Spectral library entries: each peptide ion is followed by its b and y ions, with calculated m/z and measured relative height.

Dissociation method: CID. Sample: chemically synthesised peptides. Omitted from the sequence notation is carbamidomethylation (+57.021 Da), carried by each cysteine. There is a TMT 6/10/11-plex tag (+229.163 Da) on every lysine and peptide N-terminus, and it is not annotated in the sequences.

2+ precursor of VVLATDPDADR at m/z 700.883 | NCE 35
329.239 6 b1
361.183 19 y3
428.307 7 b2
541.391 7 b3
573.263 100 y5
612.428 6 b4
713.476 3 b5
789.337 2 y7
828.503 98 b6
860.374 4 y8
973.458 4 y9
1040.583 9 b8
1072.527 6 y10
1226.647 5 b10

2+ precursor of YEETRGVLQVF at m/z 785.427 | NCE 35
265.155 1 y2
393.213 5 y3
454.737 2 b5 2+
483.248 4 b6 2+
506.297 1 y4
522.276 12 b2
532.782 5 b7 2+
589.324 6 b8 2+
651.319 25 b3
653.354 100 b9 2+
662.387 3 y6
702.888 55 b10 2+
752.366 7 b4
818.488 2 y7
908.468 3 b5
919.536 31 y8
1048.579 14 y9
1064.557 5 b7
1177.621 14 y10
1305.700 5 b9

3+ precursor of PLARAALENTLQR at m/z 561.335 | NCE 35
175.119 11 y1
303.178 5 y2
327.223 1 b1
334.226 24 b4 2+
369.745 4 b5 2+
405.263 9 b6 2+
416.262 6 y3
440.307 12 b2
461.805 8 b7 2+
511.344 12 b3
517.309 11 y4
526.327 52 b8 2+
583.348 36 b9 2+
586.331 2 y10 2+
621.849 8 y11 2+
631.352 40 y5
633.872 81 b10 2+
667.445 4 b4
678.391 10 y12 2+
690.414 55 b11 2+
738.482 1 b5
754.443 100 b12 2+
760.395 25 y6
809.519 2 b6
873.479 13 y7
922.604 2 b7
944.516 8 y8
1015.553 12 y9
1379.821 2 b11

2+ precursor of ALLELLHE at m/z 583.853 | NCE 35
285.119 35 y2
301.207 2 b1
398.203 6 y3
414.291 2 b2
510.326 66 b7 2+
511.287 16 y4
527.375 5 b3
640.330 1 y5
656.418 23 b4
769.502 46 b5
866.498 1 y7
882.586 100 b6

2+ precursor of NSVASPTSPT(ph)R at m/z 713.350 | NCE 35
321.136 2 y5 2+
344.213 19 b1
356.133 13 y2
369.663 10 y6 2+
413.179 6 y7 2+
431.245 23 b2
448.697 6 y8 2+
453.186 21 y3
498.232 6 y9 2+
530.314 59 b3
540.218 24 y4
541.748 13 y10 2+
601.351 84 b4
641.265 39 y5
688.383 100 b5
738.318 27 y6
785.435 13 b6
825.350 56 y7
886.483 33 b7
896.387 34 y8
973.515 71 b8
995.456 15 y9
1070.568 9 b9
1082.488 15 y10
1251.582 19 b10

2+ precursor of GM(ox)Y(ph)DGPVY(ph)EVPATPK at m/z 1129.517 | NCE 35
376.276 17 y1
434.227 2 b2
473.328 64 y2
485.792 2 y7 2+
574.376 16 y3
607.307 2 y8 2+
645.413 5 y4
677.257 3 b3
705.368 1 y10 2+
733.878 1 y11 2+
742.466 100 y5
791.392 3 y12 2+
792.284 62 b4
841.534 12 y6
849.305 6 b5
946.358 2 b6
970.577 7 y7
986.424 5 y14 2+
1045.426 12 b7
1213.607 7 y8
1288.456 6 b8
1409.728 4 y10
1417.499 12 b9
1466.749 37 y11
1516.567 70 b10
1581.776 2 y12
1613.620 2 b11
1684.657 6 b12
1785.705 2 b13
1882.757 1 b14

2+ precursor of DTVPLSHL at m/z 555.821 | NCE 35
269.161 27 y2
345.197 6 b1
356.193 18 y3
446.245 8 b2
469.277 2 y4
490.274 80 b7 2+
545.313 50 b3
566.330 24 y5
642.366 6 b4
755.450 65 b5
766.446 2 y7
842.482 100 b6

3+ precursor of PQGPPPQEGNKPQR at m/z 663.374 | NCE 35
303.178 2 y2
379.248 6 y4 2+
400.230 26 y3
436.269 3 y5 2+
455.282 34 b2
464.780 100 y6 2+
512.303 68 b3
529.301 11 y7 2+
593.331 6 y8 2+
609.356 32 b4
641.857 86 y9 2+
690.383 32 y10 2+
706.409 5 b5
738.910 71 y11 2+
757.488 6 y4
767.420 60 y12 2+
794.946 89 b11 2+
803.461 2 b6
831.450 6 y13 2+
843.472 3 b12 2+
871.531 15 y5
907.502 75 b13 2+
928.553 20 y6
931.520 11 b7
1057.595 8 y7
1060.562 29 b8
1117.584 3 b9
1185.654 2 y8
1231.627 6 b10
1282.707 9 y9
1379.759 6 y10
1476.812 3 y11
1533.833 3 y12

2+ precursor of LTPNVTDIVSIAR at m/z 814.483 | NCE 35
343.254 39 b1
359.240 2 y3
444.302 53 b2
446.272 6 y4
541.355 1 b3
545.341 5 y5
643.359 4 y12 2+
655.398 10 b4
658.425 92 y6
754.466 14 b5
773.452 6 y7
855.514 4 b6
874.499 13 y8
970.541 78 b7
973.568 5 y9
1083.625 9 b8
1087.611 5 y10
1182.693 8 b9
1184.663 100 y11
1269.725 5 b10
1285.711 47 y12
1382.809 2 b11
1453.846 10 b12

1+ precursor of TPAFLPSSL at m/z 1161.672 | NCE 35
331.218 3 b1
403.219 5 y4
499.308 10 b3
516.303 2 y5
646.376 49 b4
759.460 100 b5
831.461 23 y8
856.513 2 b6
943.545 6 b7
1030.577 13 b8

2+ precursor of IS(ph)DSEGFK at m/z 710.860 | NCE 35
343.254 25 b1
376.276 38 y1
398.724 45 y5 2+
456.237 1 y6 2+
510.253 11 b2
523.344 14 y2
539.736 33 y7 2+
580.366 50 y3
625.280 51 b3
796.440 100 y5
841.354 10 b5
898.376 3 b6
911.467 37 y6
1045.444 15 b7
1078.466 14 y7

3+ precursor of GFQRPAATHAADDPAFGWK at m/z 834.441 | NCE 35
359.714 1 b4 2+
376.276 11 y1
443.758 1 b6 2+
467.771 3 y6 2+
525.284 2 y7 2+
529.801 1 b8 2+
562.319 6 b3
598.330 9 b9 2+
618.317 4 y9 2+
619.377 11 y3
633.849 13 b10 2+
653.835 2 y10 2+
669.367 10 b11 2+
718.420 6 b4
722.365 3 y11 2+
726.881 55 b12 2+
766.445 9 y4
772.888 4 y12 2+
784.394 100 b13 2+
815.473 3 b5
868.439 6 b15 2+
886.510 1 b6
892.452 2 y15 2+
934.535 66 y6
941.974 6 b16 2+
957.547 2 b7
970.502 5 y16 2+
1034.532 2 y17 2+
1049.562 17 y7
1058.594 3 b8
1063.524 6 b18 2+
1108.066 1 y18 2+
1164.589 7 y8
1195.653 2 b9
1235.626 3 y9
1306.663 2 y10
1452.755 1 b12
1567.781 3 b13

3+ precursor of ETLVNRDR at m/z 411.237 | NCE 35
175.119 23 y1
290.146 4 y2
330.183 2 y5 2+
359.213 6 b1
386.725 3 y6 2+
437.249 9 y7 2+
460.260 14 b2
471.782 7 b6 2+
529.296 100 b7 2+
560.290 2 y4
573.345 23 b3
672.413 4 b4

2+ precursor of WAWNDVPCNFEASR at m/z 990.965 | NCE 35
333.188 2 y3
416.250 9 b1
487.287 11 b2
609.299 2 y5
673.366 7 b3
723.342 2 y6
787.409 7 b4
883.373 2 y7
902.436 100 b5
980.425 19 y8
1001.504 17 b6
1079.494 63 y9
1194.521 6 y10
1258.588 1 b8
1308.564 9 y11
1372.631 2 b9
1494.643 11 y12
1565.680 11 y13
1648.742 3 b11
1806.811 2 b13